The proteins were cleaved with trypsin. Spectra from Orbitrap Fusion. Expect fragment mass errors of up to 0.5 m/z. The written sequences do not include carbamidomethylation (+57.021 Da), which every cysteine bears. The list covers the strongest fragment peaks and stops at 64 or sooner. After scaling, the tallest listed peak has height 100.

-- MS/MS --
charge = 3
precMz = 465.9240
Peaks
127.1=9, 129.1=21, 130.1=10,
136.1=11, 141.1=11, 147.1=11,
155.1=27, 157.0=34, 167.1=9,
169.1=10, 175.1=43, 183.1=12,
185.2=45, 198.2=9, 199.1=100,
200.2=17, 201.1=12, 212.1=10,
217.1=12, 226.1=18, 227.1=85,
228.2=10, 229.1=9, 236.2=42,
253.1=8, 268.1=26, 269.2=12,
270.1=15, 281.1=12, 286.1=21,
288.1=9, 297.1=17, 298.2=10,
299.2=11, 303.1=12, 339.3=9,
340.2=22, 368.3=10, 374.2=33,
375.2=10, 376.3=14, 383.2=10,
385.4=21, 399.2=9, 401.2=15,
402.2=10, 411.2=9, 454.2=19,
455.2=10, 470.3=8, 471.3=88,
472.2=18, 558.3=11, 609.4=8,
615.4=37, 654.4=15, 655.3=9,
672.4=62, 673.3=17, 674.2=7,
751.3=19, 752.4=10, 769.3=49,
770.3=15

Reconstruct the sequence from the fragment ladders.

The neutral mass of the precursor (m/z 465.9240, 3+) is 1394.750 Da.

The y-ion series, read from the C-terminus, with a start of 19.018 (water plus a proton):
y1 175.1: +156.1 = R
y2 303.1: +128.0 = K/Q
y3 374.2: +71.1 = A
y4 471.3: +97.1 = P
y5 558.3: +87.0 = S
y6 615.4: +57.1 = G
y7 672.4: +57.0 = G
y8 769.3: +96.9 = P
Subtracting the last y ion from MH+: 626.5 = a gap, not read here

b-ion series, N-terminus onward, starting at 1.007 (a proton):
b2 227.1: +226.1 = possibly E + P, or L/I + L/I (order not shown)
b3 340.2: +113.1 = L/I
b4 411.2: +71.0 = A

Given the precursor mass, the b ion at 411.2 and the y ion at 769.3 break bonds that are 216.3 apart: possibly D + T, or E + S (order not shown)

Putting the steps together: (226.1 Da)LA(216.3 Da)PGGSPA(K/Q)R. This is not a full sequence. Mass does not tell L from I, so L stands for either.

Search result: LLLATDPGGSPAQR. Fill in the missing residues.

LL accounts for the 226.1 gap (calc. 226.168).
TD accounts for the 216.3 gap (calc. 216.075).
Its calculated mass is 1394.752 Da, and the precursor gives 1394.750.

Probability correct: 99%
Assigned peaks:
y(1) 175.1
y(2) 303.1
y(3) 374.2
y(4) 471.3
y(4)^2+ 236.2
y(5) 558.3
y(6) 615.4
y(7) 672.4
y(8) 769.3
y(8)^2+ 385.4
b(2) 227.1
b(3) 340.2
b(4) 411.2
y(1)-H2O 157.0
y(2)-NH3 286.1
b(6)-H2O 609.4
a(2) 199.1
y(4)-NH3 or b(10)-H2O^2+ 454.2
y(3) M+1 375.2
y(4) M+1 472.2
y(7) M+1 673.3
y(8) M+1 770.3